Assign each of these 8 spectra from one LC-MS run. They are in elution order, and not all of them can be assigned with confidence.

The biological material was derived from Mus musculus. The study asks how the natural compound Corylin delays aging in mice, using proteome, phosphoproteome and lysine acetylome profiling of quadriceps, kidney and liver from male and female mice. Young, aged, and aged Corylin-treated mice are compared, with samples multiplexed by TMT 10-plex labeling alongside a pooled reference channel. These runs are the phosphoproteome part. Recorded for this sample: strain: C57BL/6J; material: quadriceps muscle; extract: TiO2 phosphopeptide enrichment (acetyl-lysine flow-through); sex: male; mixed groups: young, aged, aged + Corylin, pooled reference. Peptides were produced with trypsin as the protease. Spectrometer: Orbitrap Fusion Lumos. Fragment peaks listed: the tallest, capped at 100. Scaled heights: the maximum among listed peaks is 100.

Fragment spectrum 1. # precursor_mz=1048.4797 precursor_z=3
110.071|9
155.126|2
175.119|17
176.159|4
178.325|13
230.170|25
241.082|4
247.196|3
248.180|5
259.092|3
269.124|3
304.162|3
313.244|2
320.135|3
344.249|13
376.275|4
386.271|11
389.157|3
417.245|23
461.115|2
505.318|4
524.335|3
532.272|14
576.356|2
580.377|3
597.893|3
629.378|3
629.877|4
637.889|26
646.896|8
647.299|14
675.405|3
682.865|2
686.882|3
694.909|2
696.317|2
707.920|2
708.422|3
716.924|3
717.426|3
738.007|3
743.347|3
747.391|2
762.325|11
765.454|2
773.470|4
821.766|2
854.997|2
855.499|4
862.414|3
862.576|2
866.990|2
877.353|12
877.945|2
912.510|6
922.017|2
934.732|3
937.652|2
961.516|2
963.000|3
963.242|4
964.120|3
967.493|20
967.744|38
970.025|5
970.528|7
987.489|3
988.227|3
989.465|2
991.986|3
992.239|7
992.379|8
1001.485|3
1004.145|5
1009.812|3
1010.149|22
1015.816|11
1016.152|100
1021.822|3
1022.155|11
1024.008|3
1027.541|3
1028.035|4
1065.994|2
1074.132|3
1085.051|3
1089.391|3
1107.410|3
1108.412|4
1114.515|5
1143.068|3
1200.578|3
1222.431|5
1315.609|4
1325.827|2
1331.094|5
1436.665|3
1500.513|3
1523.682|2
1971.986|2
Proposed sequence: [+229.1629]-RPHK[+229.1629]S[+79.9663]LDGTLYDDDDDDDDIER
Match probability: 85%
Alternative assignments: [+229.1629]-RPHK[+229.1629]SLDGT[+79.9663]LYDDDDDDDDIER (prob. 10%)
The site of the modification is ambiguous.
Explained intensity: 39% | Cleavages seen: 13 of 21 | Observed mass: 3142.417 Da | Order not fixed by the main ion series: P2-D7, G8-L10, Y11-D12
What each peak is (first sequence): y1+ = 175.12 | y2+ = 304.16 | y3+ = 417.25 | y4+ = 532.27 | y5+ = 647.30 | y6+ = 762.33 | y7+ = 877.35 | y8+ = 992.38 | y9+ = 1107.41 | y10+ = 1222.43 | y12+ = 1500.51 | b1+ = 386.27 | b7++ = 686.88 | y9-H2O+ = 1089.39 | b6-H3PO4++ = 580.38 | b7-H3PO4++ = 637.89 | b9-H3PO4++ = 716.92 | b10-H3PO4++ = 773.47 | b11-H3PO4++ = 855.00 | b12-H3PO4++ = 912.51 | b13-H3PO4++ = 970.03 | b14-H3PO4++ = 1027.54 | b15-H3PO4++ = 1085.05 | precursor-H3PO4+++ = 1015.82 | internal DDDD = 461.12 | internal PHK[+229.1629]S[+79.9663]LD = 987.49 | Imm-H = 110.07 | tag ion = 230.17 | b9-H3PO4++ isotope = 717.43 | b11-H3PO4++ isotope = 855.50 | b13-H3PO4++ isotope = 970.53 | b14-H3PO4++ isotope = 1028.04 | y9+ isotope = 1108.41

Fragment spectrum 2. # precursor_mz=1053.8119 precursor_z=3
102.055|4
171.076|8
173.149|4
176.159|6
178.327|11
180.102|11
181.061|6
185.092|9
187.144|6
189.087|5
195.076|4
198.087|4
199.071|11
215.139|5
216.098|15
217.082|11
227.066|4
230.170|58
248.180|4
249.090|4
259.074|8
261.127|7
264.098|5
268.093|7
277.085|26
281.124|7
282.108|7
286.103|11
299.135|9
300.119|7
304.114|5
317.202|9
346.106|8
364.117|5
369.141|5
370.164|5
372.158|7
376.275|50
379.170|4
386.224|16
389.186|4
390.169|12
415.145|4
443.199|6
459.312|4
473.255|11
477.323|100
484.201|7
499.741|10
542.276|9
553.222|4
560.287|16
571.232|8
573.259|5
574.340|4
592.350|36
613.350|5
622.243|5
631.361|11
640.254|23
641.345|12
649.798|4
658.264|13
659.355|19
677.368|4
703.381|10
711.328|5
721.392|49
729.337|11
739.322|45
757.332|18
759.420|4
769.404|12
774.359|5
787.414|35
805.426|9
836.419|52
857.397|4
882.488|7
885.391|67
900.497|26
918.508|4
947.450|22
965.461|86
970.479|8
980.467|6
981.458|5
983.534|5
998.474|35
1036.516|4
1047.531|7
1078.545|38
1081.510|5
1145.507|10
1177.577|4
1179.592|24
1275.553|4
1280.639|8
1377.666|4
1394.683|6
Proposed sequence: [+229.1629]-SS[+79.9663]SSVQLM[+15.9949]ESSESTNTTIEDEDTK[+229.1629]
Match probability: 90%
Alternative assignments: [+229.1629]-S[+79.9663]SSSVQLM[+15.9949]ESSESTNTTIEDEDTK[+229.1629] (prob. 5%)
The site of the modification is ambiguous.
Explained intensity: 81% | Cleavages seen: 18 of 23 | Observed mass: 3158.414 Da | Order not fixed by the main ion series: E9-T14
What each peak is (first sequence): y1+ = 376.28 | y2+ = 477.32 | y3+ = 592.35 | y4+ = 721.39 | y5+ = 836.42 | y6+ = 965.46 | y7+ = 1078.55 | y8+ = 1179.59 | y9+ = 1280.64 | y10+ = 1394.68 | b1+ = 317.20 | b2+ = 484.20 | b3+ = 571.23 | b4+ = 658.26 | b5+ = 757.33 | b6+ = 885.39 | b7+ = 998.47 | b8+ = 1145.51 | y2-H2O+ = 459.31 | y3-H2O+ = 574.34 | y4-H2O+ = 703.38 | y6-H2O+ = 947.45 | y10-NH3+ = 1377.67 | b2-H3PO4+ = 386.22 | b3-H3PO4+ = 473.26 | b3-H2O+ = 553.22 | b4-H3PO4+ = 560.29 | b4-H2O+ = 640.25 | b5-H3PO4+ = 659.36 | b5-H2O+ = 739.32 | b6-H3PO4+ = 787.41 | b7-H3PO4+ = 900.50 | b7-H2O+ = 980.47 | b8-H3PO4+ = 1047.53 | b8-CH4SO+ = 1081.51 | a5+ = 729.34 | a6+ = 857.40 | a7+ = 970.48 | internal ST-H2O = 171.08 | internal TI-CO = 187.14 | internal ST = 189.09 | internal TN-H2O = 198.09 | internal ES-H2O = 199.07 | internal TI = 215.14 | internal TN = 216.10 | internal ES = 217.08 | internal M[+15.9949]E-CO = 249.09 | internal M[+15.9949]E-H2O = 259.07 | internal LM[+15.9949] = 261.13 | internal M[+15.9949]E = 277.09 | internal ESS-H2O = 286.10 | internal ESS = 304.11 | internal M[+15.9949]ES-H2O = 346.11 | internal M[+15.9949]ES = 364.12 | internal LM[+15.9949]E-H2O = 372.16 | internal QLM[+15.9949] = 389.19 | internal LM[+15.9949]E = 390.17 | Imm-E = 102.06 | tag ion = 230.17

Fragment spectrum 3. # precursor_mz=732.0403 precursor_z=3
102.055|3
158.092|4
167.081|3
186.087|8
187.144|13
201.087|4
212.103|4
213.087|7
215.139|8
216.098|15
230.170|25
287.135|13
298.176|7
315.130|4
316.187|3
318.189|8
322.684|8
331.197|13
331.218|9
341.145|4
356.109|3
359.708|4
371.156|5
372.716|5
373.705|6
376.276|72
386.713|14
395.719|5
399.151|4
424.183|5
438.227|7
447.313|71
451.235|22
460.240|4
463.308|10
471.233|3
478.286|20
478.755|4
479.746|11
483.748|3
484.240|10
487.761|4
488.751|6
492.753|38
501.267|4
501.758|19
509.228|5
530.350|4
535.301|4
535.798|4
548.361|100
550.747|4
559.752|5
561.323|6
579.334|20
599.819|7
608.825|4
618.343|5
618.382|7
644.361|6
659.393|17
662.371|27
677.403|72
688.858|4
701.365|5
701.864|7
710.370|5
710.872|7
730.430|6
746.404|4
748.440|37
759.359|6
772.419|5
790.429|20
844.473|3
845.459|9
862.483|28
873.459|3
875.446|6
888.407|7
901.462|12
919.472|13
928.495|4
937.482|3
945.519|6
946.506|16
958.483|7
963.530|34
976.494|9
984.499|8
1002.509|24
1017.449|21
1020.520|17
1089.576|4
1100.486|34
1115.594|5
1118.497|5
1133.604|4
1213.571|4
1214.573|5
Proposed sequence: [+229.1629]-TFTT[+79.9663]QETITNAETAK[+229.1629]
Match probability: 95%
Explained intensity: 65% | Cleavages seen: 13 of 14 | Observed mass: 2193.099 Da | Order not fixed by the main ion series: T4-Q5
What each peak is: y1+ = 376.28 | y2+ = 447.31 | y3+ = 548.36 | y4+ = 677.40 | y5+ = 748.44 | y6+ = 862.48 | y7+ = 963.53 | b1+ = 331.22 | b2+ = 478.29 | b3+ = 579.33 | b5+ = 888.41 | b6+ = 1017.45 | b7+ = 1118.50 | y3-H2O+ = 530.35 | y4-H2O+ = 659.39 | y5-H2O+ = 730.43 | y6-H2O+ = 844.47 | y6-NH3+ = 845.46 | y7-H2O+ = 945.52 | y7-NH3+ = 946.51 | b3-H2O+ = 561.32 | b4-H3PO4+ = 662.37 | b5-H3PO4+ = 790.43 | b6-H3PO4+ = 919.47 | b7-H3PO4+ = 1020.52 | b7-H2O+ = 1100.49 | b8-H3PO4+ = 1133.60 | b8-H2O+ = 1213.57 | internal NA-CO = 158.09 | internal NA = 186.09 | internal TI-CO = 187.14 | internal AE = 201.09 | internal TI = 215.14 | internal TN = 216.10 | internal TNA = 287.14 | internal TIT-H2O = 298.18 | internal NAE = 315.13 | internal TIT = 316.19 | Imm-E = 102.06 | tag ion = 230.17 | b8-H2O+ isotope = 1214.57

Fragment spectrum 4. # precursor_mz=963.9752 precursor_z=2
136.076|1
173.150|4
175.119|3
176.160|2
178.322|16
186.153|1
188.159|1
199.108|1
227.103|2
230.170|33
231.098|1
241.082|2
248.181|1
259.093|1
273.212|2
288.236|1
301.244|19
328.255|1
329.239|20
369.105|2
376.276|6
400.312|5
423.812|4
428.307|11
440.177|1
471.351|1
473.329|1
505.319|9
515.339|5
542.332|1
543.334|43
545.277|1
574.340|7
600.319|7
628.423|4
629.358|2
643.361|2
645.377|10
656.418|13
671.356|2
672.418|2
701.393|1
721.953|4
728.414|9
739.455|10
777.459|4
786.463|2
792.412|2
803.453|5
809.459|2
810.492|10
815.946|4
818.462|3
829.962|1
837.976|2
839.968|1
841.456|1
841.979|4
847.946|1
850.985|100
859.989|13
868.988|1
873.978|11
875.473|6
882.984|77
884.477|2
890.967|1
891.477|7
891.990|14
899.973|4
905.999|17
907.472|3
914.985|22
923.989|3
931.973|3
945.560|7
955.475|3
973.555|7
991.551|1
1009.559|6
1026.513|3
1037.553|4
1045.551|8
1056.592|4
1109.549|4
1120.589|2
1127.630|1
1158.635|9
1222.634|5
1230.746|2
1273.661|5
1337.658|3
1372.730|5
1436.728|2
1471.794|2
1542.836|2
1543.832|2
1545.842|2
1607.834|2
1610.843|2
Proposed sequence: [+229.1629]-VVDLM[+15.9949]AYM[+15.9949]AS[+79.9663]K[+229.1629]E
Match probability: 99%
Explained intensity: 37% | Cleavages seen: 7 of 11 | Observed mass: 1925.936 Da | Order not fixed by the main ion series: A6-Y7, M8-S10, K11-E12
What each peak is: y2+ = 505.32 | b1+ = 329.24 | b2+ = 428.31 | b3+ = 543.33 | b4+ = 656.42 | b5+ = 803.45 | b7+ = 1037.55 | y3-H3PO4+ = 574.34 | y4-H3PO4+ = 645.38 | y5-H3PO4+ = 792.41 | y7-H3PO4+ = 1026.51 | b5-CH4SO+ = 739.46 | b6-CH4SO+ = 810.49 | b7-CH4SO+ = 973.56 | b8-CH4SO+ = 1120.59 | b11-H3PO4++ = 841.46 | a1+ = 301.24 | a2+ = 400.31 | a3+ = 515.34 | a4+ = 628.42 | a7+ = 1009.56 | precursor-H3PO4++ = 914.99 | precursor-CH4SO++ = 931.97 | Imm-Y = 136.08 | tag ion = 230.17

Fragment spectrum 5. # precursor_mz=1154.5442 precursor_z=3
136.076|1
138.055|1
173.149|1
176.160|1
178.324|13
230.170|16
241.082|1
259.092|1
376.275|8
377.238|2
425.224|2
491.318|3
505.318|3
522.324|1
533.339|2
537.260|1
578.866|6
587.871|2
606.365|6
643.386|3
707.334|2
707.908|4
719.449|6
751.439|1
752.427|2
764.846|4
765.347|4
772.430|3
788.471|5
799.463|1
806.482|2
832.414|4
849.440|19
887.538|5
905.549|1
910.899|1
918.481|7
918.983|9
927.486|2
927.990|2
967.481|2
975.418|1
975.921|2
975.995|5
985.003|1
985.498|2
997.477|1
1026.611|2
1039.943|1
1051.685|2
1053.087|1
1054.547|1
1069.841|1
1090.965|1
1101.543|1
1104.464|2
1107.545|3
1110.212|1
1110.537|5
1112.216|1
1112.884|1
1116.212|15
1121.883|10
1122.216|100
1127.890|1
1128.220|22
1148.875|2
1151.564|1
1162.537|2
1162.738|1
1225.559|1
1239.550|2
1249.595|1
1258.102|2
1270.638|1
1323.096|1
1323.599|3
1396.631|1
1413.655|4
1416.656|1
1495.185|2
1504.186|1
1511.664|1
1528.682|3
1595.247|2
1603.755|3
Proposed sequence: [+229.1629]-FRGSGDTSNFDDYEEEEIRVS[+79.9663]ITEK[+229.1629]
Match probability: 99%
Explained intensity: 43% | Cleavages seen: 14 of 24 | Observed mass: 3460.611 Da | Order not fixed by the main ion series: G3-D6, T7-N9, F10-D11, Y13-E14, I18-S21
What each peak is: y1+ = 376.28 | y2+ = 505.32 | y3+ = 606.37 | y4+ = 719.45 | b1+ = 377.24 | b2+ = 533.34 | b6+ = 849.44 | b6++ = 425.22 | b9+ = 1151.56 | b11+ = 1413.66 | b11++ = 707.33 | b12+ = 1528.68 | b12++ = 764.85 | b14++ = 910.90 | b15++ = 975.42 | b16++ = 1039.94 | b17++ = 1104.46 | y5-H3PO4+ = 788.47 | y6-H3PO4+ = 887.54 | y7-H3PO4++ = 522.32 | y8-H3PO4++ = 578.87 | y9-H3PO4++ = 643.39 | y10-H3PO4++ = 707.91 | y11-H3PO4++ = 772.43 | y13-H3PO4++ = 918.48 | y14-H3PO4++ = 976.00 | y19-H3PO4++ = 1258.10 | b6-NH3+ = 832.41 | b11-NH3+ = 1396.63 | b12-NH3+ = 1511.66 | b21-H3PO4++ = 1323.10 | precursor-H3PO4+++ = 1121.88 | precursor-NH3+++ = 1148.88 | Imm-Y = 136.08 | tag ion = 230.17 | b12++ isotope = 765.35 | y13-H3PO4++ isotope = 918.98 | b15++ isotope = 975.92 | b21-H3PO4++ isotope = 1323.60

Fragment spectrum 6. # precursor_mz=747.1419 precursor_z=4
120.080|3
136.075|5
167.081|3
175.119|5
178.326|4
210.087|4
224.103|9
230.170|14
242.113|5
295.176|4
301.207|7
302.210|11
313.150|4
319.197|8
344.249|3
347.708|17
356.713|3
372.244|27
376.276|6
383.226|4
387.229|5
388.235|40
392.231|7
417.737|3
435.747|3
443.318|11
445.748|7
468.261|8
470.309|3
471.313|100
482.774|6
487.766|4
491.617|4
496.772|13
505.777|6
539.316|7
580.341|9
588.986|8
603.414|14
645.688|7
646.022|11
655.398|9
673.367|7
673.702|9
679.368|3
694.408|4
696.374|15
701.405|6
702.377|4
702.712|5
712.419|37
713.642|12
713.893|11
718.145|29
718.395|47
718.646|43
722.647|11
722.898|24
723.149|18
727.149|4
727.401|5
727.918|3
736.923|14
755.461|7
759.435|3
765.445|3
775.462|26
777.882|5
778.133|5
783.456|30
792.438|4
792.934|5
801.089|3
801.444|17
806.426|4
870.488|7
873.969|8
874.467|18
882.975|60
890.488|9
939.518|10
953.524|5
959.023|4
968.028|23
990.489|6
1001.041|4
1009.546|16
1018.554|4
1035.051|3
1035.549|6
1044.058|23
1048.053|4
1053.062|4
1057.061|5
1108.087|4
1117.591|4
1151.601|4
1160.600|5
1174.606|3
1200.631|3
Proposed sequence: [+229.1629]-AAVPSGAST[+79.9663]GIYEALELRDGDK[+229.1629]AR
Match probability: 95%
Explained intensity: 64% | Cleavages seen: 18 of 23 | Observed mass: 2984.538 Da | Order not fixed by the main ion series: P4-S5, L15-E16, L17-R18, G20-D21, K22-A23
What each peak is: y1+ = 175.12 | y3+ = 603.41 | y3++ = 302.21 | y5+ = 775.46 | y5++ = 388.24 | y6+ = 890.49 | y6++ = 445.75 | y8++ = 580.34 | y8+++ = 387.23 | y10++ = 701.41 | y11++ = 736.92 | y11+++ = 491.62 | y12++ = 801.44 | y13++ = 882.98 | y13+++ = 588.99 | y14++ = 939.52 | y15++ = 968.03 | y15+++ = 645.69 | b1+ = 301.21 | b2+ = 372.24 | b3+ = 471.31 | b5+ = 655.40 | b6+ = 712.42 | b7+ = 783.46 | b8+ = 870.49 | y11-H2O++ = 727.92 | y12-H2O++ = 792.44 | y12-NH3++ = 792.93 | y13-H2O++ = 873.97 | y13-NH3++ = 874.47 | y15-H2O++ = 959.02 | y16-H3PO4++ = 1009.55 | y17-H3PO4++ = 1053.06 | y20-H3PO4++ = 1160.60 | b6-H2O+ = 694.41 | b7-H2O+ = 765.45 | b9-H3PO4+ = 953.52 | b19-H3PO4++ = 1057.06 | a2+ = 344.25 | a3+ = 443.32 | a7+ = 755.46 | precursor-H3PO4++++ = 722.65 | internal PSG-H2O = 224.10 | internal PSG = 242.11 | internal PSGA = 313.15 | Imm-Y = 136.08 | tag ion = 230.17 | y15+++ isotope = 646.02 | precursor-H3PO4++++ isotope = 722.90 | precursor-H3PO4++++ 2nd isotope = 723.15

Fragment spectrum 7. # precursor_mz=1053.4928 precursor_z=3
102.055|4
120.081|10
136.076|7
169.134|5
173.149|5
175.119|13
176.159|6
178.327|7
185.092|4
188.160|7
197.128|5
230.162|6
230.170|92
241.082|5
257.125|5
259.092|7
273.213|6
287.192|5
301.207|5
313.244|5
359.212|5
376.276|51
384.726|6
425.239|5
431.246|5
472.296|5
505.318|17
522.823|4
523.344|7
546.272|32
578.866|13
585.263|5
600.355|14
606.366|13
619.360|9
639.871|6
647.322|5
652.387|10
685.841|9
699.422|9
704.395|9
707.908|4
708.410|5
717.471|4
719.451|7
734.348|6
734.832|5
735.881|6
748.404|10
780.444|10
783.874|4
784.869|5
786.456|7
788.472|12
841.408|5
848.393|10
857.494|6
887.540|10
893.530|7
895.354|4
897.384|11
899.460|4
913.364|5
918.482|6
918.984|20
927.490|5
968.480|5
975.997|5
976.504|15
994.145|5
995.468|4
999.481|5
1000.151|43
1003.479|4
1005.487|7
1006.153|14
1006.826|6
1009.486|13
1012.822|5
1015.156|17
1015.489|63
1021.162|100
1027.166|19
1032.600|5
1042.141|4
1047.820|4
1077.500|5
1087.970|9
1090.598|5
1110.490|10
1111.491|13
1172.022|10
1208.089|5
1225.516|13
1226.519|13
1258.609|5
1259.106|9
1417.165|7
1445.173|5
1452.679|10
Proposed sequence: [+229.1629]-GSGDTSNFDDYEEEEIRVS[+79.9663]ITEK[+229.1629]
Match probability: 99%
Explained intensity: 35% | Cleavages seen: 13 of 22 | Observed mass: 3157.457 Da | Order not fixed by the main ion series: S2-G3, Y11-S19
What each peak is: y1+ = 376.28 | y2+ = 505.32 | y3+ = 606.37 | y4+ = 719.45 | b1+ = 287.19 | b3+ = 431.25 | b4+ = 546.27 | b5+ = 647.32 | b6+ = 734.35 | b7+ = 848.39 | b8+ = 995.47 | b9+ = 1110.49 | b10+ = 1225.52 | y5-H3PO4+ = 788.47 | y6-H3PO4+ = 887.54 | y8-H3PO4++ = 578.87 | y10-H3PO4++ = 707.91 | y13-H3PO4++ = 918.48 | y14-H3PO4++ = 976.00 | precursor-NH3+++ = 1047.82 | Imm-E = 102.06 | Imm-F = 120.08 | Imm-Y = 136.08 | tag ion = 230.17 | y10-H3PO4++ isotope = 708.41 | b9+ isotope = 1111.49 | b10+ isotope = 1226.52

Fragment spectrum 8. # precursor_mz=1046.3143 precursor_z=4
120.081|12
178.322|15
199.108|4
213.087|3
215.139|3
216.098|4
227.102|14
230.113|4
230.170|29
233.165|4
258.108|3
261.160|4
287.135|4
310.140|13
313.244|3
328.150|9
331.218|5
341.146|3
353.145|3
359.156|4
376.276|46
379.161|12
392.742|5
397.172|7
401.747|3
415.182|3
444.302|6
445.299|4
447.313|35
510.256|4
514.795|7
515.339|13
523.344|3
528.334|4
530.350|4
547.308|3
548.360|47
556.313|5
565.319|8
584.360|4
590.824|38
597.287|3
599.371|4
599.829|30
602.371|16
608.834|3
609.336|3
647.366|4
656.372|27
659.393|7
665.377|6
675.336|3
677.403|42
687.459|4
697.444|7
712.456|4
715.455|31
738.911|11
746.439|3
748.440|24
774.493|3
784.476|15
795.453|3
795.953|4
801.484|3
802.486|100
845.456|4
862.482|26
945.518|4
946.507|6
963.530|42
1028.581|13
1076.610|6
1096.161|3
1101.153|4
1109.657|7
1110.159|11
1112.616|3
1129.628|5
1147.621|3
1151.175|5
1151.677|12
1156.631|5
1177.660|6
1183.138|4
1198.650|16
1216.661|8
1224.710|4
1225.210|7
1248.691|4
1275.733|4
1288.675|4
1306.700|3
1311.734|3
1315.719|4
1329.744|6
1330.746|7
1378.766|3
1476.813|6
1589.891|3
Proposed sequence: [+229.1629]-TLASLSPETSLFIIASK[+229.1629]T[+79.9663]FTTQETITNAETAK[+229.1629]
Match probability: 75%
Alternative assignments: [+229.1629]-TLASLSPETSLFIIAS[+79.9663]K[+229.1629]TFTTQETITNAETAK[+229.1629] (prob. 10%); [+229.1629]-TLASLSPETSLFIIASK[+229.1629]TFT[+79.9663]TQETITNAETAK[+229.1629] (prob. 5%)
The site of the modification is ambiguous.
Observed mass: 4181.228 Da
What each peak is (first sequence): y1+ = 376.28 | y2+ = 447.31 | y3+ = 548.36 | y4+ = 677.40 | y5+ = 748.44 | y6+ = 862.48 | y7+ = 963.53 | y8+ = 1076.61 | y9+ = 1177.66 | y10+ = 1306.70 | b1+ = 331.22 | b2+ = 444.30 | b3+ = 515.34 | b4+ = 602.37 | b5+ = 715.46 | b6+ = 802.49 | b8+ = 1028.58 | b9+ = 1129.63 | b10+ = 1216.66 | b11+ = 1329.74 | b12+ = 1476.81 | b13+ = 1589.89 | b17++ = 1109.66 | y3-H2O+ = 530.35 | y4-H2O+ = 659.39 | y6-NH3+ = 845.46 | y7-H2O+ = 945.52 | y7-NH3+ = 946.51 | y16-H3PO4++ = 1112.62 | b4-H2O+ = 584.36 | b5-H2O+ = 697.44 | b6-H2O+ = 784.48 | b10-H2O+ = 1198.65 | b11-H2O+ = 1311.73 | b17-NH3++ = 1101.15 | b18-H3PO4++ = 1151.18 | b19-H3PO4++ = 1224.71 | b20-NH3++ = 1315.72 | a5+ = 687.46 | a6+ = 774.49 | internal PE-CO = 199.11 | internal TI = 215.14 | internal TN = 216.10 | internal PE = 227.10 | internal TQ = 230.11 | internal LF-CO = 233.17 | internal QE = 258.11 | internal LF = 261.16 | internal TNA = 287.14 | internal PET-H2O = 310.14 | internal PET = 328.15 | internal TQE-H2O = 341.15 | internal TQE = 359.16 | internal SPET = 415.18 | internal SK[+229.1629] = 445.30 | internal PETSLF = 675.34 | Imm-F = 120.08 | tag ion = 230.17 | b17++ isotope = 1110.16 | b18-H3PO4++ isotope = 1151.68 | b19-H3PO4++ isotope = 1225.21 | b11+ isotope = 1330.75